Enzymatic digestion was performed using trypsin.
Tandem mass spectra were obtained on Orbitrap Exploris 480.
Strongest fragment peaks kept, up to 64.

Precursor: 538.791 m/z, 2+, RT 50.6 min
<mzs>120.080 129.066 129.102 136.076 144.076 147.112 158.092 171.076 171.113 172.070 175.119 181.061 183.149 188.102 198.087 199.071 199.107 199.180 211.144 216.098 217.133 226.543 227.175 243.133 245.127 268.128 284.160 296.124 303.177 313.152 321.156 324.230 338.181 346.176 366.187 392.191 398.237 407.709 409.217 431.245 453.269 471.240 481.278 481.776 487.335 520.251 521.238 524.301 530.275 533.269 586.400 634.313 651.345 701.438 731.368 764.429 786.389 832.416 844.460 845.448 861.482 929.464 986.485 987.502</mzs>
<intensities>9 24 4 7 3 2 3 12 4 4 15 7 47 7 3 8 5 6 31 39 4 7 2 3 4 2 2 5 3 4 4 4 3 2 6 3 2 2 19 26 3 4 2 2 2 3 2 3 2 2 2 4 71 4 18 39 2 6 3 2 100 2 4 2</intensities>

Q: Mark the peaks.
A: 861.482 y7 | 651.345 y5 | 183.149 internal PL-CO | 216.098 b2 | 764.429 y6 | 211.144 internal PL | 431.245 y7 2+ | 409.217 y3 | 175.119 y1 | 199.071 b2-NH3 | 136.076 Imm-Y | 188.102 a2 | 199.180 internal LI-CO | 296.124 b3-NH3 | 321.156 y2-NH3 | 324.230 internal PLI | 313.152 b3 | 634.313 y5-NH3 | 520.251 y4-H2O | 844.460 y7-NH3 | 158.092 y1-NH3 | 198.087 b2-H2O | 392.191 y3-NH3 | 338.181 y2 | 243.133 internal IE | 453.269 internal PLIE | 530.275 p-NH3 2+ | 227.175 internal LI | 521.238 y4-NH3

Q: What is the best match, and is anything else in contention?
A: TNPLIEAYR, 99%

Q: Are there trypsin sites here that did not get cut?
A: There are none.

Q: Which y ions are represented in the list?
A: y1, y2, y3, y5, y6 and y7.

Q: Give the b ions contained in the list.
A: b2 and b3.

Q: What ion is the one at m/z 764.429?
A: The peak at m/z 764.429 comes from y6, that is, the last 6 residues (LIEAYR), charge 1+.